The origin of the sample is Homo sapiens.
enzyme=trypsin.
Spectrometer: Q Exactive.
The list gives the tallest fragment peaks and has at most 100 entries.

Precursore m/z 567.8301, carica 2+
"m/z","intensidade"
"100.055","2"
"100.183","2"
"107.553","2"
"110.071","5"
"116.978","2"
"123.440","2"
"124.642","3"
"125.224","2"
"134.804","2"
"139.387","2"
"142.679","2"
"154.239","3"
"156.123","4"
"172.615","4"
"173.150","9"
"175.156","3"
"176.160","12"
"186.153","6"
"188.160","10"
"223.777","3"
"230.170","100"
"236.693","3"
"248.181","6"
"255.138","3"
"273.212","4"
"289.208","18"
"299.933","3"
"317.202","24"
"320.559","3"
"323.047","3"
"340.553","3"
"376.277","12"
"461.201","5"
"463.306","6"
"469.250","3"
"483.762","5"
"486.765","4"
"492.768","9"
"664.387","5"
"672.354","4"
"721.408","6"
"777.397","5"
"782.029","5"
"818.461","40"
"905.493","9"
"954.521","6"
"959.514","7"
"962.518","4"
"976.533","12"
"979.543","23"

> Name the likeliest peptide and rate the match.
(tmt)-SPGSNSK(tmt), highly likely, 95%

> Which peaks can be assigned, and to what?
230.170 is intact tag, 289.208 is a1, 317.202 is b1, 376.277 is y1, 463.306 is y2, 664.387 is y4, 672.354 is b5, 721.408 is y5, 818.461 is y6

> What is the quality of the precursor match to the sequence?
The m/z calculates to 567.8296, so the error is +0.9 ppm.

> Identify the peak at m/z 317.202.
It is b1 at m/z 317.202: the first residue (S), charge 1+.

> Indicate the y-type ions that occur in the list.
y1, y2, y4, y5 and y6.